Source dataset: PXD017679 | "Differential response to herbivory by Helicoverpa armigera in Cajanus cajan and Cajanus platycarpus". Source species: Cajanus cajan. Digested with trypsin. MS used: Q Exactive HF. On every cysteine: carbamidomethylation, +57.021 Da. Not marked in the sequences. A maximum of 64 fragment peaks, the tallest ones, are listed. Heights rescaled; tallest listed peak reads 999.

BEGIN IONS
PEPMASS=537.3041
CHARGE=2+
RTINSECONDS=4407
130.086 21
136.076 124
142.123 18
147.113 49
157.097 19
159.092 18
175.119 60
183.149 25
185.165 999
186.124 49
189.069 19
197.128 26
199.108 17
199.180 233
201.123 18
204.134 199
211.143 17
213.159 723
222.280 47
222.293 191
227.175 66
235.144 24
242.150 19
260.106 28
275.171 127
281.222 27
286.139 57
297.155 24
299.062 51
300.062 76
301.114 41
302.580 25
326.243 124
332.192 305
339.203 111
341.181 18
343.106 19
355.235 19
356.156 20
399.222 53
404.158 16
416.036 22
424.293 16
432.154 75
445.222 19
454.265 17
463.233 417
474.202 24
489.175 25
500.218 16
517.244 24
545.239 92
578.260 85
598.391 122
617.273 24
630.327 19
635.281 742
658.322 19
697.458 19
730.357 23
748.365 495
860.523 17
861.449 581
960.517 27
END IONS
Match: LVLLGDMGAGK (near certain)
Modified residues: none; Monoisotopic mass: 1072.5951 Da; Mass error: -1.3 ppm; Protein: Ras-related protein RHN1 (KK1_016107, A0A151T3L3); Location: 13-23; Protein's organism: Cajanus cajan; Residues the ladder does not order: none
What each peak is:
  185.17 a2
  635.28 y7
  213.16 b2
  861.45 y9
  748.37 y8
  463.23 y5
  332.19 y4
  199.18 internal-LL-CO
  204.13 y2
  275.17 y3
  326.24 b3
  578.26 y6
  227.18 internal-LL
  286.14 internal-LGD
  399.22 internal-LLGD
  147.11 y1
  186.12 y2-H2O
  260.11 internal-MGA
  960.52 y10
  617.27 y7-H2O
  730.36 y8-H2O
  130.09 y1-NH3
  189.07 internal-MG